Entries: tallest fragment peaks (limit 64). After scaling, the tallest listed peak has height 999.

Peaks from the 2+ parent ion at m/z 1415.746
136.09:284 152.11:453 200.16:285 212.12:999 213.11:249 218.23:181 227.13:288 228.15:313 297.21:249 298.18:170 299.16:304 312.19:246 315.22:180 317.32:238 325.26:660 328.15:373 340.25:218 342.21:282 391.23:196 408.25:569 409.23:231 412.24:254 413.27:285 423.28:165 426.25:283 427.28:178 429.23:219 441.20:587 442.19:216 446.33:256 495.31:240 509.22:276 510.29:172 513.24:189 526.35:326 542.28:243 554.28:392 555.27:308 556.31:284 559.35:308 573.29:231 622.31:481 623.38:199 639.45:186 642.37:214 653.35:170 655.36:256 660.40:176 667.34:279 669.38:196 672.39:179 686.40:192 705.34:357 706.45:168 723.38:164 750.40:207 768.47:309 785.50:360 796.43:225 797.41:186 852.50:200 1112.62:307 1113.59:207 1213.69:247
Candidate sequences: {"QVSPNLTFIYDPEITPDDLLLEVAK": 0.99}
Calculated mass: 2829.4688 Da
Matched intensity: 36%
Cleavages seen: 13 of 24
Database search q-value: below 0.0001
From protein: Uncharacterized protein YjjI (yjjI, P37342)
Organism: Escherichia coli
Explained peaks: y2 218.23, y3 317.32, y4 446.33, y5 559.35, y6 672.39, y7 785.50, y10 1112.62, y11 1213.69, b2 228.15, b3 315.22, b4 412.24, b5 526.35, b6 639.45, y3-H2O 299.16, y4-NH3 429.23, y5-NH3 542.28, y6-NH3 655.36, b3-H2O 297.21, b5-NH3 509.22, b6-NH3 622.31, b7-NH3 723.38, a2 or y2-H2O 200.16, imm(Y) 136.09, b6-NH3 isotope 623.38, y10 isotope 1113.59

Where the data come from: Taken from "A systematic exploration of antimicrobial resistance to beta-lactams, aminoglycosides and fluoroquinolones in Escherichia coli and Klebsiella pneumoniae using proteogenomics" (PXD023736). The specimen is from Escherichia coli. The sample was digested using trypsin. Mass spectrometer Orbitrap Fusion Lumos, fragmentation HCD. Expect fragment mass errors of up to 0.5 m/z.